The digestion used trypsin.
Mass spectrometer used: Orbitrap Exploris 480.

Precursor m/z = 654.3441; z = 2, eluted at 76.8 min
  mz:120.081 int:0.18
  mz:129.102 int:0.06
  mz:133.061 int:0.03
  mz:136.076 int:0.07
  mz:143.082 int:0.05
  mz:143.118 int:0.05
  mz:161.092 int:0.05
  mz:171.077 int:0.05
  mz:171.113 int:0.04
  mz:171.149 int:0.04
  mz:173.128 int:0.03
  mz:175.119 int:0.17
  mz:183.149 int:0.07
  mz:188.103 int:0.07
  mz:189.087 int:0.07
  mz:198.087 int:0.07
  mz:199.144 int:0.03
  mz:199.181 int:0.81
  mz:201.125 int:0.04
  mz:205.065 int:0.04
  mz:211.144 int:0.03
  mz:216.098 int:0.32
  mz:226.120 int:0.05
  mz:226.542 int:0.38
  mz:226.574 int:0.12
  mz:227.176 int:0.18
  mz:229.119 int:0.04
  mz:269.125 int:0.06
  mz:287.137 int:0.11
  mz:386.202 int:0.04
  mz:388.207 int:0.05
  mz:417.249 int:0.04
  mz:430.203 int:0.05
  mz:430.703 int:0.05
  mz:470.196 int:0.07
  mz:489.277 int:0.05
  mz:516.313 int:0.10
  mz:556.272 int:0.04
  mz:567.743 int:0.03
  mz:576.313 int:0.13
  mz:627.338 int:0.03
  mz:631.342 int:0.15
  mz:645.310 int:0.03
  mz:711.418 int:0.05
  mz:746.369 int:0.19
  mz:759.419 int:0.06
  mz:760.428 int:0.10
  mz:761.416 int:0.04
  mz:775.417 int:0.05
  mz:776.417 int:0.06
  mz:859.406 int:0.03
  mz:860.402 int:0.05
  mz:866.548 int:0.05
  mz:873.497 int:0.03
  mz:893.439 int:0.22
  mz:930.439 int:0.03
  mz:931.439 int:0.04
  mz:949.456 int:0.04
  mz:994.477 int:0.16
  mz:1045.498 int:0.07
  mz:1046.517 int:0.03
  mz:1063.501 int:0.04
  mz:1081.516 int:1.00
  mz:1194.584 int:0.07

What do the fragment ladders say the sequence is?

The precursor sits at m/z 654.3441 with charge 2+, so the neutral mass is 1306.674 Da.

y series, read from the C-terminus, starting from water plus a proton (19.018):
y1 175.119: +156.101 = R
y3 417.249: +242.130 = a gap, perhaps E + L/I, or K + N
y4 516.313: +99.064 = V
y5 631.342: +115.029 = D
y6 746.369: +115.027 = D
y7 893.439: +147.070 = F
y8 994.477: +101.038 = T
y9 1081.516: +87.039 = S
The last y ion falls 226.16 short of MH+, which corresponds to perhaps L/I + L/I

Result: [gap 226.16]STFDDV[gap 242.130]R, incomplete where a mass is shown.

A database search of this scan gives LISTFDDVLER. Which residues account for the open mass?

The gap of 226.16 is LI, calculated 226.168.
The gap of 242.130 is LE, calculated 242.127.
Its calculated mass is 1306.677 Da, and the precursor gives 1306.674.

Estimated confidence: 99%
Marked peaks:
175.119 y1+
417.249 y3+
516.313 y4+
631.342 y5+
746.369 y6+
893.439 y7+
994.477 y8+
1081.516 y9+
227.176 b2+
287.137 y2-NH3+
1063.501 y9-H2O+
199.181 a2+
161.092 int. ST-CO
171.077 int. ST-H2O
173.128 int. IS-CO
189.087 int. ST
201.125 int. IS
120.081 immonium F